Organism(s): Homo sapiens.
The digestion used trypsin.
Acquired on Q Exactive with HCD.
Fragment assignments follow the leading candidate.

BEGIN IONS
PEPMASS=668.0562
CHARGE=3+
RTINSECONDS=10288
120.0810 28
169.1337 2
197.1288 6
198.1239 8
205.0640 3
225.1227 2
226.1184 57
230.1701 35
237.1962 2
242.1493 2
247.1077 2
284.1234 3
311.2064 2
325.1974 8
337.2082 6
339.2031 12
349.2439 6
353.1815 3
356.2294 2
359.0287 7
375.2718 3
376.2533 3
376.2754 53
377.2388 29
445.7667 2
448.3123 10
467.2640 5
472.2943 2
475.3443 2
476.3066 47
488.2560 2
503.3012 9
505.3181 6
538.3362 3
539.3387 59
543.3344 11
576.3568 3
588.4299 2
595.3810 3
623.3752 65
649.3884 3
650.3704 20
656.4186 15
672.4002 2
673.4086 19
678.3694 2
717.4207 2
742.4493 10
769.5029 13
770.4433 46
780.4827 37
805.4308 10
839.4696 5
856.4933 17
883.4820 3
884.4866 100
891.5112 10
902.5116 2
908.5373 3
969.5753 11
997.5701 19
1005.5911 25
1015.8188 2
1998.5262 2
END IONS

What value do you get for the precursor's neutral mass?
Mass (neutral) 2001.147 Da, computed as (m/z − 1.00728) × 3.

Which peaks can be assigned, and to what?
884.49 b_5, 623.38 b_3, 539.34 y_2, 226.12 internal PQ, 376.28 y_1, 476.31 b_2, 770.44 b_4, 780.48 y_4, 230.17 cleaved tag, 377.24 b_1, 120.08 imm(F), 1005.59 y_6, 650.37 y_3-NH3, 997.57 b_6, 856.49 a_5, 339.20 internal IPQ, 969.58 a_6, 742.45 a_4, 448.31 a_2, 891.51 y_5-NH3, 503.30 y_6²⁺, 198.12 internal PQ-CO, 349.24 a_1, 467.26 internal PQIQ, 595.38 a_3, 908.54 y_5, 649.39 y_3-H2O, 242.15 internal QI

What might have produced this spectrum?
[+229.1629]-FVFFNIPQIQYK[+229.1629] (prob. 0.99)

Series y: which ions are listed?
y1, y2, y4, y5 and y6.